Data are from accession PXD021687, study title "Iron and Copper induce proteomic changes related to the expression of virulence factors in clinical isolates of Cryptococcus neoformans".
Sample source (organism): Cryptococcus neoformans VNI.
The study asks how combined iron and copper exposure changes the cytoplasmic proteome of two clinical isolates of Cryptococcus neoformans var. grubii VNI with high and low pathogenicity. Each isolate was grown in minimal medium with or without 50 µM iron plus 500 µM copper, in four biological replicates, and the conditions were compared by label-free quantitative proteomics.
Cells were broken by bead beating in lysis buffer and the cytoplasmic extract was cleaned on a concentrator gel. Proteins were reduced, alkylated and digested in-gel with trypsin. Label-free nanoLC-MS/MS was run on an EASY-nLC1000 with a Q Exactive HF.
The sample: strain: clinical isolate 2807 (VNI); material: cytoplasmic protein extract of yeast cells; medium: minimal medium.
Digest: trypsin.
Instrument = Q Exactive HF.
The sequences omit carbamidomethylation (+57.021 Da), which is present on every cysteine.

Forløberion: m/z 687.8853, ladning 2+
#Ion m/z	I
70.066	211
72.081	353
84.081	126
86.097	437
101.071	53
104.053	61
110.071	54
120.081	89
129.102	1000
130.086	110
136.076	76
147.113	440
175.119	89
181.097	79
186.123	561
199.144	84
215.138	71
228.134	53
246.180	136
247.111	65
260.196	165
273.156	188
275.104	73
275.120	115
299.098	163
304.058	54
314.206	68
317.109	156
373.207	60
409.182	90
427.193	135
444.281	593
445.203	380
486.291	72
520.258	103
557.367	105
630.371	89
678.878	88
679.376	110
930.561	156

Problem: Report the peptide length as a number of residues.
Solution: Number of residues: 13.

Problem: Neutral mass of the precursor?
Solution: The value is 1373.756 Da, the product of (m/z − 1.00728) and 2.

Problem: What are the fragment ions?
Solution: y1 147.113, y2 246.180, y4 444.281, y5 557.367, y8 930.561, y12^2 630.371, b4 317.109, b5 445.203, y1-H2O 129.102, y1-NH3 130.086, b4-H2O 299.098, b5-H2O 427.193, precursor-H2O^2 678.878, precursor-NH3^2 679.376, internal-GK 186.123, internal-SGK 273.156, immonium P 70.066, immonium V 72.081, immonium K-NH3 84.081, immonium L/I 86.097, immonium Y 136.076

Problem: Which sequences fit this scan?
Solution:
- DGSGKPYILPTVK: 99%

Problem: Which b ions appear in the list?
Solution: b4 and b5.